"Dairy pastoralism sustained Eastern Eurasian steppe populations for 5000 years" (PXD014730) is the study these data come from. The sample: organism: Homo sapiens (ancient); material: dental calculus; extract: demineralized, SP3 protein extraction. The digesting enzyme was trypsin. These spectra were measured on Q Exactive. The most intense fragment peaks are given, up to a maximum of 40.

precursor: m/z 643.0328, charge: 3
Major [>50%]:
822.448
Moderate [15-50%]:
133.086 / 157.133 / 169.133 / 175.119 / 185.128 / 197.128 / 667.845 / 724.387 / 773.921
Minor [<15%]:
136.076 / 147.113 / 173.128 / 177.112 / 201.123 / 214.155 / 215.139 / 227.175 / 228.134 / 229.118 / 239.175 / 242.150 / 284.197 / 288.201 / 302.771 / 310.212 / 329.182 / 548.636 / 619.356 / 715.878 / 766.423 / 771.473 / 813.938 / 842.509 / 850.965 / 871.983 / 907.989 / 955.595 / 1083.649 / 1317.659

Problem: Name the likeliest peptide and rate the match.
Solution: ALVPVLPGREEFPYAIR
Confidence: 0.99

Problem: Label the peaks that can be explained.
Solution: [(175.119, "y1+"), (288.201, "y2+"), (619.356, "y5+"), (766.423, "y6+"), (667.845, "y11++"), (724.387, "y12++"), (773.921, "y13++"), (822.448, "y14++"), (548.636, "y14+++"), (871.983, "y15++"), (185.128, "b2+"), (284.197, "b3+"), (1317.659, "y11-NH3+"), (715.878, "y12-NH3++"), (813.938, "y14-NH3++"), (157.133, "a2+"), (169.133, "int. VP-CO"), (197.128, "int. VP"), (310.212, "int. LVP"), (136.076, "Y immonium")]